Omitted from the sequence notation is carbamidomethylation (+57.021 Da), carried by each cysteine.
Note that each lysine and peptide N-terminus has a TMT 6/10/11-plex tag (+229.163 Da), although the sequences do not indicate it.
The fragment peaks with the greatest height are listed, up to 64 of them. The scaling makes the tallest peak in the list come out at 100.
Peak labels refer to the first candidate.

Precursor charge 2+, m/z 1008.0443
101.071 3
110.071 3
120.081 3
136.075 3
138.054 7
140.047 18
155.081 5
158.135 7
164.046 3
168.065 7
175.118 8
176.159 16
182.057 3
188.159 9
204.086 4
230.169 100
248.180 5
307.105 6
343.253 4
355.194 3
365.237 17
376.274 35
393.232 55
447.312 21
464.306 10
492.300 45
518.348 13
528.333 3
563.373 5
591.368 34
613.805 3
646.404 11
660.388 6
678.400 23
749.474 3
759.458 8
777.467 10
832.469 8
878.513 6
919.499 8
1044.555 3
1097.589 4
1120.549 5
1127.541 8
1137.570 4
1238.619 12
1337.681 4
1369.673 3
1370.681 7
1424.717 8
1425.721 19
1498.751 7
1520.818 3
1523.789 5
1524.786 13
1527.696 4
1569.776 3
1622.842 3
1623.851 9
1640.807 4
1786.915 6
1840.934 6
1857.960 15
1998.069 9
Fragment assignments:
| m/z | ion |
|---|---|
| 230.169 | whole tag |
| 393.232 | b(1) |
| 492.300 | b(2) |
| 376.274 | y(1) |
| 591.368 | b(3) |
| 678.400 | b(4) |
| 447.312 | y(2) |
| 365.237 | a(1) |
| 518.348 | y(3) |
| 1238.619 | y(9) |
| 646.404 | y(4) |
| 464.306 | a(2) |
| 777.467 | b(5) |
| 832.469 | y(6) |
| 1424.717 | y(11) |
| 759.458 | b(5)-H2O |
| 919.499 | y(7) |
| 660.388 | b(4)-H2O |
| 878.513 | b(6) |
| 563.373 | a(3) |
| 1120.549 | y(8)-NH3 |
| 1523.789 | y(12) |
| 1137.570 | y(8) |
| 1337.681 | y(10) |
| 749.474 | a(5) |
| 1369.673 | b(10) |
| 1622.842 | y(13) |
| 101.071 | imm Q |
| 136.075 | imm Y |
Plausible peptides:
1. YVVSVTW(+31.99)SGEQAAK - 0.90
PTMs: dioxidation on W7 | Calculated monoisotopic mass: 2014.0777 Da | Precursor error: -1.8 ppm | Bond coverage: 12 of 13 | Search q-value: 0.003 | From protein: Calponin-homology (CH) domain-containing protein (NEMVEDRAFT_v1g239614, A7RNL3) | Position in protein: 979-992 | Species: Nematostella vectensis | Residues whose order the peaks leave open: G9-E10

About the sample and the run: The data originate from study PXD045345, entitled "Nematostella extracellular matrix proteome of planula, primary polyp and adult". Biological source: Nematostella vectensis. Recorded for this sample: material: decellularized mesoglea (extracellular matrix). Proteolytic enzyme: trypsin. Spectra from Q Exactive.